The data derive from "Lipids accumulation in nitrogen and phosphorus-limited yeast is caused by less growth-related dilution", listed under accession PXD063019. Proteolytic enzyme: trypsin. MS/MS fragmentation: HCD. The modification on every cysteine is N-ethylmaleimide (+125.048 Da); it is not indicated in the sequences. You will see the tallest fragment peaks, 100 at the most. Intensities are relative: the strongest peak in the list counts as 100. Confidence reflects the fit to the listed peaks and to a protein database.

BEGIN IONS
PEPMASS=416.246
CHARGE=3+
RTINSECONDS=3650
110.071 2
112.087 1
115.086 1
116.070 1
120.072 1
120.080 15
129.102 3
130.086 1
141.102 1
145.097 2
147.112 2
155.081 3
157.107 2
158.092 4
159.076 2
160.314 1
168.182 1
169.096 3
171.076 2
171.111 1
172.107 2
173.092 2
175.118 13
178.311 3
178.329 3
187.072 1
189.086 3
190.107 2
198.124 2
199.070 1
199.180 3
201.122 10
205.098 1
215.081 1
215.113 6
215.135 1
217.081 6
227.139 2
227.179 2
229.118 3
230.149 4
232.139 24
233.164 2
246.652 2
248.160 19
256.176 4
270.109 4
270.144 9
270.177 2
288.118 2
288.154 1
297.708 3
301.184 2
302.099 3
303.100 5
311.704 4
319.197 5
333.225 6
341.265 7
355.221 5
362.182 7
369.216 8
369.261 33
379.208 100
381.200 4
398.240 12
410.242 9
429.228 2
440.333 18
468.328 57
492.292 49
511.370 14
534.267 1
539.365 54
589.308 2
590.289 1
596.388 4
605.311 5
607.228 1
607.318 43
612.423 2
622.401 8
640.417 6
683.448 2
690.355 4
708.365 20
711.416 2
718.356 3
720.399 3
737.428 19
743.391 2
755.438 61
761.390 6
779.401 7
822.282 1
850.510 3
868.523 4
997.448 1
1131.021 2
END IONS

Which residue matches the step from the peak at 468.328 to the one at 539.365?
gap=71.037; residue=alanine (A); residue mass=71.037

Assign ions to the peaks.
175.118 → y1
232.139 → y2
379.208 → y3
190.107 → y3++
492.292 → y4
246.652 → y4++
607.318 → y5
708.365 → y6
779.401 → y7
256.176 → b2
369.261 → b3
468.328 → b4
539.365 → b5
640.417 → b6
755.438 → b7
868.523 → b8
157.107 → y1-H2O
158.092 → y1-NH3
215.113 → y2-NH3
362.182 → y3-NH3
589.308 → y5-H2O
590.289 → y5-NH3
690.355 → y6-H2O
761.390 → y7-H2O
381.200 → y7-H2O++
120.080 → b2-NH3++
622.401 → b6-H2O
311.704 → b6-H2O++
737.428 → b7-H2O
369.216 → b7-H2O++
850.510 → b8-H2O
341.265 → a3
440.333 → a4
511.370 → a5
410.242 → precursor-H2O+++
145.097 → internal AT-CO
155.081 → internal AT-H2O
171.111 → internal VA
173.092 → internal AT
189.086 → internal TD-CO
199.070 → internal TD-H2O
201.122 → internal DI-CO
205.098 → internal FG
217.081 → internal TD
229.118 → internal DI
270.109 → internal ATD-H2O
288.118 → internal ATD
112.087 → imm R-NH3

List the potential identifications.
{"RVLVATDIFGR": "99%"}

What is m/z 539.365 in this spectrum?
The peak at m/z 539.365 comes from b5, that is, the first 5 residues (RVLVA), charge 1+.

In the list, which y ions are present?
y1, y2, y3, y4, y5, y6 and y7.

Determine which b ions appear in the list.
b2, b3, b4, b5, b6, b7 and b8.

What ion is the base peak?
The peak at m/z 379.208 belongs to y3, i.e. the last 3 residues (FGR), charge 1+.